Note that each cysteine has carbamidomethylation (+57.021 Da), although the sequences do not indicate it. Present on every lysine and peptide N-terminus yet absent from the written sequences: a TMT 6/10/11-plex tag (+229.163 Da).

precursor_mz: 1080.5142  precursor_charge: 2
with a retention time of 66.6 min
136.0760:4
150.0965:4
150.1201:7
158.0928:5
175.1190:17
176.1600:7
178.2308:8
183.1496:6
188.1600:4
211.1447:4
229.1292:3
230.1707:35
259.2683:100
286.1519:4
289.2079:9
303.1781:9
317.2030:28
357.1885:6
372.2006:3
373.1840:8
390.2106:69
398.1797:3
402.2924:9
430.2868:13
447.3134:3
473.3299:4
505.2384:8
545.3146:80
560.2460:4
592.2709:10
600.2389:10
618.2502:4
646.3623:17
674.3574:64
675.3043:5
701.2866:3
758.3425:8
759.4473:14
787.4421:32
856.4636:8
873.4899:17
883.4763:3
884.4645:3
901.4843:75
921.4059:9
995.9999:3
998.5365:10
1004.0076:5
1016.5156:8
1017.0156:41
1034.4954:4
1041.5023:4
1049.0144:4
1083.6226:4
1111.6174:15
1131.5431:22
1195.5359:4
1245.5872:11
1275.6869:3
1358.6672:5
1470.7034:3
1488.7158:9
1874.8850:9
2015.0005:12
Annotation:
m/z 136.08: Y immonium
m/z 158.09: y(1)-NH3
m/z 175.12: y(1)
m/z 183.15: PI-CO internal
m/z 211.14: PI internal
m/z 229.13: y(2)-NH3
m/z 230.17: whole tag
m/z 286.15: y(3)-NH3
m/z 289.21: a(1)
m/z 303.18: y(3)
m/z 317.20: b(1)
m/z 372.20: y(4)-H2O
m/z 373.18: y(4)-NH3
m/z 390.21: y(4)
m/z 402.29: a(2)
m/z 430.29: b(2)
m/z 505.24: y(5)
m/z 545.31: b(3)
m/z 592.27: y(6)
m/z 646.36: a(4)
m/z 674.36: b(4)
m/z 675.30: y(7)-CH4SO
m/z 759.45: a(5)
m/z 787.44: b(5)
m/z 873.49: a(6)
m/z 883.48: b(6)-H2O
m/z 884.46: b(6)-NH3
m/z 901.48: b(6)
m/z 998.54: b(7)
m/z 1083.62: a(8)
m/z 1111.62: b(8)
m/z 1195.54: y(11)-CH4SO
Possible peptides: {"SLDELNPIYM[+15.9949]M[+15.9949]SDSGAR": "99%"}
Modified residues: oxidation on M10 and oxidation on M11; Elemental formula: C87[13C]4H147N22[15N]O33S2; Share of listed intensity explained: 64%; Bond coverage: 13 of 16; Protein match: DNA-directed RNA polymerase subunit beta' (rpoC, P37871); Location: 719-735; Order taken from the database: Y9-M11, G15-A16

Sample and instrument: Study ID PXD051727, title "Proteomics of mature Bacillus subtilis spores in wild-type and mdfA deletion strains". The sample analysed here came from Bacillus subtilis PY79. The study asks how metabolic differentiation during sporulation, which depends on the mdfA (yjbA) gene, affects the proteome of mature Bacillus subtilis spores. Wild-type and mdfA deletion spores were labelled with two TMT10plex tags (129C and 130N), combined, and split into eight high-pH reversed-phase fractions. The sample: strain: PY79; material: mature spores; extract: high pH reversed-phase peptide fraction; fraction: 3. Peptides were generated by digestion with trypsin. Acquired on Orbitrap Fusion.